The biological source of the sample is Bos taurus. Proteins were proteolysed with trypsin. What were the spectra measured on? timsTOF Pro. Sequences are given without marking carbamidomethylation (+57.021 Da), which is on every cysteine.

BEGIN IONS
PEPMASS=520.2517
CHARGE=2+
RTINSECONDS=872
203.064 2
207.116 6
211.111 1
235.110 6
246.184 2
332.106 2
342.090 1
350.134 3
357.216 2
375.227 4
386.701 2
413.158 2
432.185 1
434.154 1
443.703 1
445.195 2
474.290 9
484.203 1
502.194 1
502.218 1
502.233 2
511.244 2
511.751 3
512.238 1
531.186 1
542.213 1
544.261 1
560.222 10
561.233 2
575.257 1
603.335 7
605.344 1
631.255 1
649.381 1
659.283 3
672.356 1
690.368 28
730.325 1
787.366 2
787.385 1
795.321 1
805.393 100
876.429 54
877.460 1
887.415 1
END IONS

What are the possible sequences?
YAN(+0.98)SEVEVK [high, 99%]

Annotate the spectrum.
805.39 y7 | 876.43 y8 | 690.37 y6 | 474.29 y4 | 603.34 y5 | 235.11 b2 | 207.12 a2 | 375.23 y3 | 350.13 b3 | 357.22 y3-H2O | 445.20 int. SEVE | 511.24 prec-H2O^2+ | 332.11 int. N(+0.98)SE | 246.18 y2 | 672.36 y6-H2O | 787.39 y7-H2O

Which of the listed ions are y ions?
y2, y3, y4, y5, y6, y7 and y8.

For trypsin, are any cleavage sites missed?
Count: 0.

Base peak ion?
m/z 805.393 corresponds to y7, i.e. the last 7 residues (NSEVEVK), charge 1+.